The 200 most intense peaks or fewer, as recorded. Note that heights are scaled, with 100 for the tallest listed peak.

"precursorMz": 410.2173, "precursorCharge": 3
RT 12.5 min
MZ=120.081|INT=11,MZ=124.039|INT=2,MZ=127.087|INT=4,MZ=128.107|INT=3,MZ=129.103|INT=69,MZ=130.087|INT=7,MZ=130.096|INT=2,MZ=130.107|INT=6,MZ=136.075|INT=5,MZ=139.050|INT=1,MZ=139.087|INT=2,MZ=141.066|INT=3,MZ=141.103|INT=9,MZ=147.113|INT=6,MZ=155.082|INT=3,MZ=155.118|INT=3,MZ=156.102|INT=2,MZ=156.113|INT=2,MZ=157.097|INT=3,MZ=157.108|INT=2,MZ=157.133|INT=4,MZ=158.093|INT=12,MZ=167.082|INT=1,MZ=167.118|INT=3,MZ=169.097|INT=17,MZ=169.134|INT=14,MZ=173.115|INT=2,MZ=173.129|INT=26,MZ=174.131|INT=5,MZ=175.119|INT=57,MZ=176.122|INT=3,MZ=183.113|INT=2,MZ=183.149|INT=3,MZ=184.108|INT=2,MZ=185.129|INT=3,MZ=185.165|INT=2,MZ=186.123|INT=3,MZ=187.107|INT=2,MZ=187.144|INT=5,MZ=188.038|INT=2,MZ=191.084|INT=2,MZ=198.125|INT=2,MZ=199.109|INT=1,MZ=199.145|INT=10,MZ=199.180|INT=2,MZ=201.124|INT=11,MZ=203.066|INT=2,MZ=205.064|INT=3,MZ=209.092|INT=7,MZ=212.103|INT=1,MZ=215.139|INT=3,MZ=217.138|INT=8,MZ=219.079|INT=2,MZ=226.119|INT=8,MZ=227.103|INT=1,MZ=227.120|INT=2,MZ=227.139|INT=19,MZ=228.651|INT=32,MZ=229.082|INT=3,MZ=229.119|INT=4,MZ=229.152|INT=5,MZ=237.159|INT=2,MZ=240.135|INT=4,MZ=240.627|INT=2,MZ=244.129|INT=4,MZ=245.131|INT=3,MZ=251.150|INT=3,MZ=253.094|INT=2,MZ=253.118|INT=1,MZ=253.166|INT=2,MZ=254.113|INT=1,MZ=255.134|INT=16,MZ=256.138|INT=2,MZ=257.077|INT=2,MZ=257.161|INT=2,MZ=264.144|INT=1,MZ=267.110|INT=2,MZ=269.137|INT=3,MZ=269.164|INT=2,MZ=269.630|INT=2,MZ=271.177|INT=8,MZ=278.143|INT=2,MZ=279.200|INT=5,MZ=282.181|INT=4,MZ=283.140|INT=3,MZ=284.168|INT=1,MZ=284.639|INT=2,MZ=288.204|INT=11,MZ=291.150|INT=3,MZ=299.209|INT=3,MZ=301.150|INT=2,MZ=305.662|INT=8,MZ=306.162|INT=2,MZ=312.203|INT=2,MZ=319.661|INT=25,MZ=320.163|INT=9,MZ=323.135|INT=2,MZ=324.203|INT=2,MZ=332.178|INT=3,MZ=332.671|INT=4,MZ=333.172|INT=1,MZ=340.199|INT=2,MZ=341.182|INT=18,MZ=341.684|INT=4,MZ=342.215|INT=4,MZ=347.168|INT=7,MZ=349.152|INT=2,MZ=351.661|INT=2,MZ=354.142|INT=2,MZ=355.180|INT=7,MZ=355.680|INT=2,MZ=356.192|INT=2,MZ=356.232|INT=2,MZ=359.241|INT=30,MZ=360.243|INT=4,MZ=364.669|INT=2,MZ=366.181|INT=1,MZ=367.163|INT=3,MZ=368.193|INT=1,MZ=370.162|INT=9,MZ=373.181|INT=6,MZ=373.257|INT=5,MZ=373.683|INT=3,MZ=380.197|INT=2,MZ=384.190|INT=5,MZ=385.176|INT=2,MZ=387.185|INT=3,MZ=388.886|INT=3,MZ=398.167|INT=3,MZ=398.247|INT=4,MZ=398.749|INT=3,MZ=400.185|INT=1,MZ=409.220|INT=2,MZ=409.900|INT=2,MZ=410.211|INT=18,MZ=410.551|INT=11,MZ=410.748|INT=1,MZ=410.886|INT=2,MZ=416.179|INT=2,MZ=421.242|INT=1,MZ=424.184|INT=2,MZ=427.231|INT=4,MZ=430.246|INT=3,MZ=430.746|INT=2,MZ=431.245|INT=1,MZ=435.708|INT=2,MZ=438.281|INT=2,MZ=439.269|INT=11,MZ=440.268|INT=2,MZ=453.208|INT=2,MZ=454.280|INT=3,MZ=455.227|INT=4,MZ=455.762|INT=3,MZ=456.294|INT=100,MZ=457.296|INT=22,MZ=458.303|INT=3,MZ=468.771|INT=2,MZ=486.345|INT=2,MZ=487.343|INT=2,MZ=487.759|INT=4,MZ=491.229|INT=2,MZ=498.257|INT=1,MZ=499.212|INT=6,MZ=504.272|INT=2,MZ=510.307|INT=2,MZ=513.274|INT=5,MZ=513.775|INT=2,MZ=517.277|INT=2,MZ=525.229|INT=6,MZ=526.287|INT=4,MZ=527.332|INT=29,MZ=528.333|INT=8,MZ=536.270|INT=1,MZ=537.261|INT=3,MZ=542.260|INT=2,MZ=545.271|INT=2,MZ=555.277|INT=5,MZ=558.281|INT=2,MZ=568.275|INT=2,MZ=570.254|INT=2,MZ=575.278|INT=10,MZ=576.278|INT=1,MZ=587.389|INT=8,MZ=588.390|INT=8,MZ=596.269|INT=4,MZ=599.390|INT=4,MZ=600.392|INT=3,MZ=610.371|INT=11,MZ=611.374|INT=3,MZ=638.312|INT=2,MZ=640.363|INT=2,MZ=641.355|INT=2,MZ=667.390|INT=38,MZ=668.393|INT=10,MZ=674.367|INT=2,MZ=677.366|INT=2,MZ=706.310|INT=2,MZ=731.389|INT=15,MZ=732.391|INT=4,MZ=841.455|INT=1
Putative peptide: LREKM(ox)WHGR
Estimated probability: 80%
Competing matches: something unlisted, 20%
Measured neutral mass: 1227.630 Da
Interpreted peaks: 127.087 b2-NH3++, 157.108 y1-H2O, 158.093 y1-NH3, 175.119 y1, 176.122 y1 iso1, 253.166 b2-NH3, 269.630 y4-NH3++, 278.143 y4++, 319.661 y5-CH4SO++, 320.163 y5-CH4SO++ iso1, 351.661 y5++, 388.886 p-CH4SO+++, 510.307 b4-NH3, 527.332 b4, 528.333 b4 iso1, 555.277 y4, 558.281 y8++, 610.371 b5-CH4SO, 611.374 b5-CH4SO iso1, 638.312 y5-CH4SO, 674.367 b5

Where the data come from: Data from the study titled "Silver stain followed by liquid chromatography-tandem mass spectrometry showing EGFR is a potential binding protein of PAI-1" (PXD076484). The sample derives from Homo sapiens. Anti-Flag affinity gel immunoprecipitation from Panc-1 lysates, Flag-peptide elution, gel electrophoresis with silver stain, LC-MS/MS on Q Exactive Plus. Conditions of this sample: strain: Panc-1; material: pancreatic ductal adenocarcinoma cells; treatment: pull-down with bait Flag-PAI-1; extract: anti-Flag immunoprecipitate. The digestion used trypsin. The mass spectrometer used was Q Exactive Plus, with HCD as the fragmentation method.